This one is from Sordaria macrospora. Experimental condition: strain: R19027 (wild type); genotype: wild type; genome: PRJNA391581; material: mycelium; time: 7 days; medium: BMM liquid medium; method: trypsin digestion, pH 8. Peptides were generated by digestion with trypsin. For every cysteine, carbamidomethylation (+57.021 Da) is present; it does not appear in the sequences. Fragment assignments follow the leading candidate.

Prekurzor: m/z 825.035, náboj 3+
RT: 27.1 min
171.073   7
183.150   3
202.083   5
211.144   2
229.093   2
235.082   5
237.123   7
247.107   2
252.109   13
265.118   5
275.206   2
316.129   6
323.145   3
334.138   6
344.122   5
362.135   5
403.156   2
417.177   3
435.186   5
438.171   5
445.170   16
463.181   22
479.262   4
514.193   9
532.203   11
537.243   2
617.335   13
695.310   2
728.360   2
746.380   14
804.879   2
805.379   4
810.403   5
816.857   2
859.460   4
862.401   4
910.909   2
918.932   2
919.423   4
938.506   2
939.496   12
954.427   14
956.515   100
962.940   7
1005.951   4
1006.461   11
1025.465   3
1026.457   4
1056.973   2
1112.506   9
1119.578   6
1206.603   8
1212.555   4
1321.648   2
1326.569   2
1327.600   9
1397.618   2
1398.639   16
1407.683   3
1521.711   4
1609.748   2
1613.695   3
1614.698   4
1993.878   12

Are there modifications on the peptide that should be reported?
Yes, list cyclisation to pyroglutamate on the N-terminus.

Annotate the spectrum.
275.21: y2 +KK, 617.34: y5 +NNN, 746.38: y6 +E, 859.46: y7 +L, 956.52: y8 +P, 1119.58: y9 +Y, 1206.60: y10 +S, 1407.68: y12 +SN, 1521.71: y13 +N, 804.88: y14^2 +S, 918.93: y16^2 +NN, 1005.95: y18^2 +SS, 362.14: b3 +[Gln->pyro-Glu]-QSY, 463.18: b4 +T, 728.36: y6-H2O, 938.51: y8-H2O, 939.50: y8-NH3, 1993.88: y18-NH3, 344.12: b3-H2O, 445.17: b4-H2O, 532.20: b5-H2O, 171.07: a2, 334.14: a3, 435.19: a4, 183.15: internal PL-CO, 202.08: internal SN, 211.14: internal PL, 229.09: internal NN, 237.12: internal YT-CO, 247.11: internal YT-H2O, 265.12: internal YT, 403.16: internal SSNN

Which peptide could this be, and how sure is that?
[Gln->pyro-Glu]-QSYTSSNNSNSNSYPLENNNKK
Certainty: secure, 99%

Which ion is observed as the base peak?
m/z 956.515 is labelled y8, which refers to the last 8 residues (PLENNNKK), charge 1+.

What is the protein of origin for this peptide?
Uncharacterized protein (SMACR_00823, A0A8S9A2A6), residues 195 to 216.

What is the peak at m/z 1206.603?
The peak at m/z 1206.603 is assigned to y10, which represents the last 10 residues (SYPLENNNKK), charge 1+.

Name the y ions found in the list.
y2, y5, y6, y7, y8, y9, y10, y12, y13, y14, y16 and y18.